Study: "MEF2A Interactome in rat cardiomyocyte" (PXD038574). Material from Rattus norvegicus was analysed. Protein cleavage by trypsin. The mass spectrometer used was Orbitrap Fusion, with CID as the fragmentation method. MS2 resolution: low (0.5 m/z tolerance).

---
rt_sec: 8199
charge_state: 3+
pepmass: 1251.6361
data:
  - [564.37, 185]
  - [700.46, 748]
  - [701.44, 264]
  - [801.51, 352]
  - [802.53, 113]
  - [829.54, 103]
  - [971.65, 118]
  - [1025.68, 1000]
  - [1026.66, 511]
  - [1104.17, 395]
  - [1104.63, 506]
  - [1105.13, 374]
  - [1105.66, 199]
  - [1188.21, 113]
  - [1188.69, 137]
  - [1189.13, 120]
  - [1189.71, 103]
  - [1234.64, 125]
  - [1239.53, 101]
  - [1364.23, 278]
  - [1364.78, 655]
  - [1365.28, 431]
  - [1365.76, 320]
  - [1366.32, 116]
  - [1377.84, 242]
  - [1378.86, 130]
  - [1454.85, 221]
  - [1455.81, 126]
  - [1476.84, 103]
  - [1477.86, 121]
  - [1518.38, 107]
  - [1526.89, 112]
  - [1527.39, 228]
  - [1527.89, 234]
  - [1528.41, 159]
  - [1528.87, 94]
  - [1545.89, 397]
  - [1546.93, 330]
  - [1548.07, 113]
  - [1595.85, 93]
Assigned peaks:
ion	m/z
y6	700.46
y7	801.51
y9	971.65
y14	1454.85
y22(2+)	1104.17
y24(2+)	1188.21
y28(2+)	1364.23
b3	564.37
b6	829.54
b8	1025.68
b12	1377.84
b14	1545.89
b30(2+)	1526.89
b14-18	1527.89
b23-18(2+)	1189.13
y6 isotope	701.44
y7 isotope	802.53
b8 isotope	1026.66
b12 isotope	1378.86
y14 isotope	1455.81
b14 isotope	1546.93
Peptide matches:
1) (+304.21)-GAMPPAPVPPGTPAPPGPAAMMPDGTLGLTPPTTER as its M+1 isotope [30%]